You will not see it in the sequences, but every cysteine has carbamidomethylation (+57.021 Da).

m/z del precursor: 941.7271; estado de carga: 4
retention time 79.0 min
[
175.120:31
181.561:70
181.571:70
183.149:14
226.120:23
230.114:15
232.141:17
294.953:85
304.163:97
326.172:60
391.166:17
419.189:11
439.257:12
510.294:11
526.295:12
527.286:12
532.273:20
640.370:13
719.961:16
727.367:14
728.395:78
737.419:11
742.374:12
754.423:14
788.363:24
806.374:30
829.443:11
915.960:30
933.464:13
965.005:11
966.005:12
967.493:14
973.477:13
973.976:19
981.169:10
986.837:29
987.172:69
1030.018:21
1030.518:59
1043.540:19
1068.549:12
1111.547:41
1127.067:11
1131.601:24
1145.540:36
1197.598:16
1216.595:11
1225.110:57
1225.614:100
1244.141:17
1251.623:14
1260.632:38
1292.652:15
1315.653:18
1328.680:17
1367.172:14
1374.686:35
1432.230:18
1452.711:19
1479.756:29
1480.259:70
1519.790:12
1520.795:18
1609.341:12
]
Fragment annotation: 175.120 (y1 +R), 304.163 (y2 +E), 419.189 (y3 +D), 532.273 (y4 +L), 728.395 (y6 +PV), 829.443 (y7 +T), 1030.518 (y9 +SN), 1145.540 (y10 +D), 1452.711 (y12 +HK[+42.0106]), 915.960 (y15++ +HLQ), 973.477 (y16++ +D), 1030.018 (y17++ +I), 1111.547 (y18++ +Y), 1260.632 (y21++ +AGK[+42.0106]), 1374.686 (y23++ +DL), 1479.756 (y25++ +PL), 986.837 (y25+++), 1043.540 (y26+++ +K[+42.0106]), 391.166 (b4), 806.374 (b8), 1315.653 (b13), 967.493 (b18++), 1225.110 (b22++), 1251.623 (y21-H2O++), 226.120 (b3-H2O), 742.374 (b8-CH4SO), 788.363 (b8-H2O), 1216.595 (b22-NH3++), 326.172 (PLD internal), 439.257 (PLDL internal), 510.294 (PLDLA internal), 973.976 (y16++ iso1), 987.172 (y25+++ iso1), 1225.614 (b22++ iso1), 1480.259 (y25++ iso1)
Leading candidate: VSGM[+15.9949]GTSK[+42.0106]PLDLAGK[+42.0106]YIDHLQHK[+42.0106]DSNTPVLDER
Posterior probability: 0.90
Modified residues: oxidation on M4, acetylation on K8, acetylation on K15 and acetylation on K23
Precursor mass error: +7.2 ppm
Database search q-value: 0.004
Source protein: Nucleoporin NUP170 (NUP170, P38181)
Organism: Saccharomyces cerevisiae

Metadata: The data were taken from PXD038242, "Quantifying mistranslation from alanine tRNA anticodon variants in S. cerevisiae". Species: Saccharomyces cerevisiae. Sample details: material: cells; medium: medium lacking leucine and uracil. Cleavage enzyme: trypsin. Fragmentation was carried out by HCD, with Orbitrap Eclipse as the instrument.